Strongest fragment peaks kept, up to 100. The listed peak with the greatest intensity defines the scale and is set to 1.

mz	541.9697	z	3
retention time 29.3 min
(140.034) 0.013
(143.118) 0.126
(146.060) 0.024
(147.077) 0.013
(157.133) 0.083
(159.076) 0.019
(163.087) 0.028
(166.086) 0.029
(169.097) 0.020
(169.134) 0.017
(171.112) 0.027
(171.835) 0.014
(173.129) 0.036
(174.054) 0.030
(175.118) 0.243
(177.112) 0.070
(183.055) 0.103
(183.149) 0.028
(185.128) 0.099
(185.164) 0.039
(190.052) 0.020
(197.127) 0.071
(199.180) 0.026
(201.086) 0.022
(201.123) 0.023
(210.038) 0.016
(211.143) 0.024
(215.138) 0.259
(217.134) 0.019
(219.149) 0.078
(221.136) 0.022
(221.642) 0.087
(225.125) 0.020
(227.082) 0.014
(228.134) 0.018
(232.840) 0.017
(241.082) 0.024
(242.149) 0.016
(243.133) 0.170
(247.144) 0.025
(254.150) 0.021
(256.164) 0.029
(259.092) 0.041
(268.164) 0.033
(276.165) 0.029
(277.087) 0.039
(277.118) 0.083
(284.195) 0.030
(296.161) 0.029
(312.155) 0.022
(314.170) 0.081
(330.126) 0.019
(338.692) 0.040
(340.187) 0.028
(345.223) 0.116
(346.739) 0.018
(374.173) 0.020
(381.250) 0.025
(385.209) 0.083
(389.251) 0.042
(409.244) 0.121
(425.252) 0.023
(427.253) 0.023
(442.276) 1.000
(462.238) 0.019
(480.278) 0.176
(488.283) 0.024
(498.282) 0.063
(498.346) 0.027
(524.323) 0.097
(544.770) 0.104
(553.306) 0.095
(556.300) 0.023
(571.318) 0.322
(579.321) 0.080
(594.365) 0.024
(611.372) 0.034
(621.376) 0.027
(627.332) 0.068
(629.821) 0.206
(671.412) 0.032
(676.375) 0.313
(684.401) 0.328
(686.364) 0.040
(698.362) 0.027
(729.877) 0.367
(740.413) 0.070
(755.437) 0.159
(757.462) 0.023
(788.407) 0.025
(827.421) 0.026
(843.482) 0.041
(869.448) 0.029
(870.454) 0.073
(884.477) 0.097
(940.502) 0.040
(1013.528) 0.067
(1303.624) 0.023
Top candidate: ELALALQ(deam)EALEPAVR (0.99)
Modifications: deamidation on Q7
Error: -0.4 ppm
Intensity explained: 58%
Observed mass: 1622.887 Da
Annotated peaks: {"143.118": "int(AV-CO)", "157.133": "int(LA-CO)", "169.097": "int(PA)", "171.112": "int(AV)", "175.118": "y1", "185.128": "int(LA)", "201.086": "int(EA)", "215.138": "a2", "221.642": "y4²⁺", "225.125": "b2-H2O", "241.082": "int(Q(deam)E-H2O)", "243.133": "b2", "256.164": "int(ALA)", "259.092": "int(Q(deam)E)", "268.164": "int(PAV)", "296.161": "b3-H2O", "314.170": "b3", "330.126": "int(Q(deam)EA)", "340.187": "int(LEP)", "345.223": "y3", "409.244": "b4-H2O", "425.252": "y4-NH3", "427.253": "b4", "442.276": "y4", "480.278": "b5-H2O", "498.282": "b5", "553.306": "y5-H2O", "571.318": "y5", "611.372": "b6", "684.401": "y6", "740.413": "b7", "755.437": "y7", "869.448": "b8", "884.477": "y8", "940.502": "b9", "1013.528": "y9"}

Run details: The sample was sourced from Homo sapiens. Digest: trypsin. For these spectra the fragmentation method was HCD.